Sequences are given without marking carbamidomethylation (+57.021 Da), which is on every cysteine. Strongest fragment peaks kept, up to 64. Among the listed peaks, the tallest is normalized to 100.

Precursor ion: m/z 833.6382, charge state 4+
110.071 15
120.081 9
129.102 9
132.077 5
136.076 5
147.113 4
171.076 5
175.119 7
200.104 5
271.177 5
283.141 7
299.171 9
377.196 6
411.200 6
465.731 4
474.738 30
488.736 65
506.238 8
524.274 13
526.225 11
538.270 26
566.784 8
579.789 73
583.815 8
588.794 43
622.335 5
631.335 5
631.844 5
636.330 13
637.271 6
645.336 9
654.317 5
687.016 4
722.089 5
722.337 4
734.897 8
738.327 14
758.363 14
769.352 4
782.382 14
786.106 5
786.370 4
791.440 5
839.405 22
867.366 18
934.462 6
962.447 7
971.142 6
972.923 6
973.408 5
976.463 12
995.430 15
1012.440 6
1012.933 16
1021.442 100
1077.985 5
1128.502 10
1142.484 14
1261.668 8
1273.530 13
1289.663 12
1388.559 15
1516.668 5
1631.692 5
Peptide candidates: {"YRFLSN[Deamidated]GHVTIPGQQDKDMFQETMEAMR at M+1": "probable, 90%"}
PTMs: deamidation on N6 | Calculated mass: 3329.5268 Da | Intensity explained: 73% | Cleavages seen: 17 of 27 | Protein: Myosin-9 (Myh9, Q8VDD5) | Protein positions: 300-327 | Order not fixed by the main ion series: Y1-N6, G13-Q15, M19-F20, T23-M24, A26-M27
Matched peaks: 110.071 is imm(H), 120.081 is imm(F), 136.076 is imm(Y), 175.119 is y1+, 283.141 is PGQ internal, 377.196 is y3+, 411.200 is b7-H2O++, 488.736 is b8++, 506.238 is y4+, 526.225 is PGQQD internal, 538.270 is b9++, 579.789 is b10-H2O++, 588.794 is b10++, 636.330 is b11-H2O++, 645.336 is b11++, 654.317 is PGQQDK internal, 738.327 is y6+, 782.382 is b6+, 839.405 is b7+, 867.366 is y7+, 972.923 is y16++, 976.463 is b8+, 995.430 is y8+, 1012.440 is y17-H2O++, 1012.933 is y17-NH3++, 1021.442 is y17++, 1077.985 is y18++, 1128.502 is y19++, 1261.668 is a11+, 1273.530 is y10+, 1289.663 is b11+, 1388.559 is y11+, 1516.668 is y12+, 1631.692 is y13+

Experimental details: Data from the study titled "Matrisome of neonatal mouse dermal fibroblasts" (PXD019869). The sample was obtained from Mus musculus. Digestion was done with trypsin. Instrument of acquisition: LTQ Orbitrap Velos.